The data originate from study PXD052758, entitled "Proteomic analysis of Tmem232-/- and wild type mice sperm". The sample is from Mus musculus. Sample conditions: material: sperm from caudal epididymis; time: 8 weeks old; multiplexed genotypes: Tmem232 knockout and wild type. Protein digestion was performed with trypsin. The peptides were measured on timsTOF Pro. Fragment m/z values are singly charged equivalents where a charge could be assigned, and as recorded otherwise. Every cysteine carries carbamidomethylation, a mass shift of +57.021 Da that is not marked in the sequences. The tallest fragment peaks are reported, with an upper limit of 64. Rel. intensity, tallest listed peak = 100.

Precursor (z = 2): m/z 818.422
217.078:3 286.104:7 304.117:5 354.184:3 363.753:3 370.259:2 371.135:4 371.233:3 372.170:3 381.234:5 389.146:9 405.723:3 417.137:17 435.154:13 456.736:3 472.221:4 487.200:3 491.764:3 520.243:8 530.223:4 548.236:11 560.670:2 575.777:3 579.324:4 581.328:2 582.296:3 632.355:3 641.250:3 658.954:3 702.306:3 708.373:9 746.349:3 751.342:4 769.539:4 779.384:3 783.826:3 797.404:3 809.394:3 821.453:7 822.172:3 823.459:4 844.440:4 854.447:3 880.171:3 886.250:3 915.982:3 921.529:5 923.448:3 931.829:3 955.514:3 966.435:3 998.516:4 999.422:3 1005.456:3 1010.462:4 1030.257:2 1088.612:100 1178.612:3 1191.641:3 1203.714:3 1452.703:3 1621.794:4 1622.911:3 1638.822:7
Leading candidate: SESMIPAVIEQYLR [0.99]
PTMs: none | Calculated monoisotopic mass: 1634.8338 Da | Share of listed intensity explained: 53% | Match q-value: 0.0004 | Specificity: one end was not made by the enzyme
Annotated peaks:
- 217.078: b(2)
- 286.104: b(3)-H2O
- 304.117: b(3)
- 417.137: b(4)-H2O
- 435.154: b(4)
- 520.243: a(5)
- 530.223: b(5)-H2O
- 548.236: b(5)
- 579.324: y(4)
- 708.373: y(5)
- 821.453: y(6)
- 1088.612: y(9)